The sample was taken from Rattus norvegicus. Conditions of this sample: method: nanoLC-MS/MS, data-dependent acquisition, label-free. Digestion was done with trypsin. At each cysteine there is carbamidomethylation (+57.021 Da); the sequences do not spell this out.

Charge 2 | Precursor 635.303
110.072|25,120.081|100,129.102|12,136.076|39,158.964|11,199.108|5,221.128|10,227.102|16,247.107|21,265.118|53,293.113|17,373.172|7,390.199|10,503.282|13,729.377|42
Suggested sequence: EYFTPELNEK (90%)
Modified residues: none; Chemical formula: C58H84N12O20; Calculated monoisotopic mass: 1268.5925 Da; Share of listed intensity explained: 83%; Measured neutral mass: 1268.591 Da; Order not shown by the fragments: E1-Y2, F3-T4, P5-E6, N8-K10
Matched peaks: 120.081 [imm. F] | 265.118 [a2] | 729.377 [y6] | 136.076 [imm. Y] | 293.113 [b2] | 227.102 [internal PE] | 503.282 [y4] | 129.102 [y1-18] | 390.199 [y3] | 373.172 [y3-17] | 199.108 [internal TP]